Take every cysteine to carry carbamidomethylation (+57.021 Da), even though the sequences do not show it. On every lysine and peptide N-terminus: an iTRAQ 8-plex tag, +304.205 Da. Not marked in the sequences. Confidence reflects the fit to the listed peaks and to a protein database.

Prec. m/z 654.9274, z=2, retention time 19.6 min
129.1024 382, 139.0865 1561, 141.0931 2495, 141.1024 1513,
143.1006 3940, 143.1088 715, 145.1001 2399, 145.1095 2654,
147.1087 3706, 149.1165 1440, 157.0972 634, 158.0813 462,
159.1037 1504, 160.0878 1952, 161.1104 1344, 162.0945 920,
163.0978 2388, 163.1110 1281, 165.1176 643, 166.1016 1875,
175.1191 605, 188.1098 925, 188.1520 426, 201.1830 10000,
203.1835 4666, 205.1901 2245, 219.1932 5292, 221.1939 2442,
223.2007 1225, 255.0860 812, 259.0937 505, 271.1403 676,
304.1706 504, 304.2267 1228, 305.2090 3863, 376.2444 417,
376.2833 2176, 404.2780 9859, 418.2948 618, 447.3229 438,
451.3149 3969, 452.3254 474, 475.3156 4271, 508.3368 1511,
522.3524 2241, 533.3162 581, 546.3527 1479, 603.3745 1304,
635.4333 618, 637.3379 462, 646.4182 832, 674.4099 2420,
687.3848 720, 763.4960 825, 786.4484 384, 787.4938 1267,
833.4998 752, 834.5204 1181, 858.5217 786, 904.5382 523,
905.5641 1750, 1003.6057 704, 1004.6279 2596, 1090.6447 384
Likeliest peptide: VAAGAIAK (99%)
Chemical formula: C45[13C]14H105N15[15N]2O15 | Intensity explained: 35% | Bond coverage: 7 of 7 | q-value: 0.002 | Precursor neutral mass: 1307.840 Da
Matched peaks: internal AAGA at 271.1403, intact tag at 305.2090, a1 at 376.2833, b1 at 404.2780, a2 at 447.3229, y1 at 451.3149, b2 at 475.3156, y2 at 522.3524, b3 at 546.3527, b4 at 603.3745, y3 at 635.4333, a5 at 646.4182, b5 at 674.4099, y5 at 763.4960, b6 at 787.4938, y6 at 834.5204, b7 at 858.5217, y7 at 905.5641

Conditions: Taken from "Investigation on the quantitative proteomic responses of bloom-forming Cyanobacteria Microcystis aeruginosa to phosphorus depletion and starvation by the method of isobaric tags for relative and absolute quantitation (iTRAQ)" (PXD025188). This one is from Microcystis aeruginosa. The sample: strain: FACHB-905; material: cells; medium: BG-11 with varied phosphorus; time: 7 days; mixed conditions: phosphorus 5.4 mg/L (2 replicates), 0.054 mg/L (3 replicates), 0 mg/L (3 replicates); fraction: SCX fraction 7. Protease: trypsin. The instrument was Q Exactive HF, and the fragmentation method was HCD.